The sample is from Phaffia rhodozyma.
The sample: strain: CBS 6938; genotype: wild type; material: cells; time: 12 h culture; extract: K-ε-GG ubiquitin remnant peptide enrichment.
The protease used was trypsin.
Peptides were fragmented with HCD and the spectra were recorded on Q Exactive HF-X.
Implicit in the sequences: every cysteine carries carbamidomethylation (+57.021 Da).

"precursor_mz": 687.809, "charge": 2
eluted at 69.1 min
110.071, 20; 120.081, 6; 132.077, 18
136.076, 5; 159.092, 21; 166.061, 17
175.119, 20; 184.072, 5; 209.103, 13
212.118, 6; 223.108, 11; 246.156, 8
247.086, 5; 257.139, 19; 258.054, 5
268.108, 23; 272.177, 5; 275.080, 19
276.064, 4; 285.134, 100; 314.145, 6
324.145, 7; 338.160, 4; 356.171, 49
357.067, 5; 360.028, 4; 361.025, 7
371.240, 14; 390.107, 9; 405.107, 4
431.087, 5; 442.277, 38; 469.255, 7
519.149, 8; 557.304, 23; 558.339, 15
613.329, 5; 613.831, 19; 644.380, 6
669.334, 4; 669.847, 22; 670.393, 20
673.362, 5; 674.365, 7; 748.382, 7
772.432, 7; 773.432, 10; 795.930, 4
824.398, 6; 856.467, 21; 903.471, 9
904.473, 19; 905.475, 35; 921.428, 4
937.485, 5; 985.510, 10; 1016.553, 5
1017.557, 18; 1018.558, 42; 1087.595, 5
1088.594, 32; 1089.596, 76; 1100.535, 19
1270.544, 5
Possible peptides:
- NCDEWLDAPVR - 99%
PTMs: only the fixed ones | Elemental formula: C58H87N17O20S | Calculated mass: 1373.6034 Da | Intensity explained: 25% | Backbone bonds with an ion: 8 of 10 | Protein's organism: Phaffia rhodozyma | Stretches of unproven order: N1-C2, P9-V10
Ion assignments: 159.092: immonium W, 175.119: y1+, 247.086: a2+, 258.054: b2-NH3+, 275.080: b2+, 371.240: y3+, 390.107: b3+, 405.107: internal-CDE, 442.277: y4+, 519.149: b4+, 557.304: y5+, 670.393: y6+, 856.467: y7+, 985.510: y8+, 1100.535: y9+